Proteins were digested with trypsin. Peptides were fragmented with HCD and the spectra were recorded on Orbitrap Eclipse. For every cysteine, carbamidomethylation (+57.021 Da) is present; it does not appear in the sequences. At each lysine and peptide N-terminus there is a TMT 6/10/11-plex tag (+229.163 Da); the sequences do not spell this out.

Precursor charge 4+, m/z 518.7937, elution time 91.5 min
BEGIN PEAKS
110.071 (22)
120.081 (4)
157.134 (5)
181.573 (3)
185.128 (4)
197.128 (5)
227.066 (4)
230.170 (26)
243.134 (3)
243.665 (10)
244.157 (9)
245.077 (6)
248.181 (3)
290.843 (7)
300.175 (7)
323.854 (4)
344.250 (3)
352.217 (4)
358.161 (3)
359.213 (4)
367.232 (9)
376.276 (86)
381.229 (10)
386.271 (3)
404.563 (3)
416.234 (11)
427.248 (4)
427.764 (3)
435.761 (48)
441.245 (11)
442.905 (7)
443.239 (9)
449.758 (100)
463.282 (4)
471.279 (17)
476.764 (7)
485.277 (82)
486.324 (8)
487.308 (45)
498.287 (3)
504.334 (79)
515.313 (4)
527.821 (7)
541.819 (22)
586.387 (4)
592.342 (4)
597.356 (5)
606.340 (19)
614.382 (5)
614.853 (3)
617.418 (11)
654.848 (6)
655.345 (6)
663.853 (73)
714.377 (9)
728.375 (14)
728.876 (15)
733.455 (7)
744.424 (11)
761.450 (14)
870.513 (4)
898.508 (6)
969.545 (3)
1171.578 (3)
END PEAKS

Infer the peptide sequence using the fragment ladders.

At charge 4+, a precursor m/z of 518.7937 gives a neutral mass of 2071.146 Da.

y ions read from the C-terminal end; the starting point is water plus a proton (19.018):
y1 376.276: +357.258 = K(+229.16)
y2 504.334: +128.058 = Q
y3 617.418: +113.084 = L/I
From the final y ion to the full peptide (MH+): 1454.73 = an unassigned stretch

Here is the b series, read from the N-terminus and starting from a proton (1.007):
b1 386.271: +385.264 = R with the terminal +229.16
b2 515.313: +129.042 = E
b3 614.382: +99.069 = V
b4 761.450: +147.068 = F
b5 898.508: +137.058 = H
b6 969.545: +71.037 = A

The complement of y 617.418 lies 486.20 from b 969.545: an unassigned stretch

Putting the steps together: REVFHA(486.20 Da)LQK. This is not a full sequence. Each L may be isoleucine.

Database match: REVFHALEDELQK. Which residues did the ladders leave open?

- LEDE: calculated 486.196, observed 486.20
The peptide's calculated mass is 2071.147 Da.

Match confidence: near certain, 99%
Peak annotations: 449.758 is b5²⁺ | 376.276 is y1 | 485.277 is b6²⁺ | 504.334 is y2 | 663.853 is b9²⁺ | 487.308 is y2-NH3 | 230.170 is whole tag | 541.819 is b7²⁺ | 110.071 is imm(H) | 606.340 is b8²⁺ | 728.876 is b10²⁺ 13C | 761.450 is b4 | 728.375 is b10²⁺ | 744.424 is b4-NH3 | 441.245 is b5-NH3²⁺ | 617.418 is y3 | 381.229 is b4²⁺ | 244.157 is y2-NH3²⁺ | 443.239 is b9³⁺ 13C | 486.324 is y2-H2O | 733.455 is a4 | 300.175 is b5³⁺ | 442.905 is b9³⁺ | 476.764 is b6-NH3²⁺ | 898.508 is b5 | 655.345 is b9-NH3²⁺ | 245.077 is internal ED | 654.848 is b9-H2O²⁺ | 157.134 is internal AL-CO | 597.356 is b3-NH3 | 614.382 is b3 | 323.854 is b6³⁺ | 515.313 is b2 | 870.513 is a5 | 586.387 is a3 | 120.081 is imm(F) | 227.066 is internal ED-H2O | 185.128 is internal AL | 358.161 is internal LED | 404.563 is b8³⁺ | 498.287 is b2-NH3 | 969.545 is b6 | 386.271 is b1 | 243.134 is internal LE